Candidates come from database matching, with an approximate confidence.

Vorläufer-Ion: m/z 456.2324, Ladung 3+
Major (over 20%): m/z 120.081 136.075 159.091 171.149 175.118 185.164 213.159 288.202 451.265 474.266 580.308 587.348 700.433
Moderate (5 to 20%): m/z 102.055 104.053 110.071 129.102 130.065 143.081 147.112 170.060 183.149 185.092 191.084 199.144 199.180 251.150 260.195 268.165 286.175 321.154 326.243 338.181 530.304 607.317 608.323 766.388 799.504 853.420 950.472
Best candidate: VVSMPSWELYR (prob. 0.99)
Modified residues: none; Theoretical neutral mass: 1365.6751 Da; Precursor error: +0.2 ppm; Share of listed intensity explained: 40%; Bond coverage: 9 of 10; Neutral mass: 1365.675 Da
Fragment matches: 102.06 imm. E | 104.05 imm. M | 136.08 imm. Y | 159.09 imm. W | 171.15 a(2) | 175.12 y(1) | 199.14 b(2) | 268.17 b(3)-H2O | 286.18 b(3) | 321.15 y(2)-NH3 | 338.18 y(2) | 451.27 y(3) | 580.31 y(4) | 766.39 y(5) | 853.42 y(6) | 950.47 y(7)

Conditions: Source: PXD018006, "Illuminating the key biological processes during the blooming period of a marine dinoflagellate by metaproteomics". The sample analysed here came from Prorocentrum donghaiense. Sample conditions: material: cells (field phytoplankton); setting: coastal sea, dinoflagellate bloom area; extract: tryptic peptides, high-pH reversed-phase fraction. The proteins were cleaved with trypsin. Instrument used: Q Exactive HF. Fragmentation used: HCD.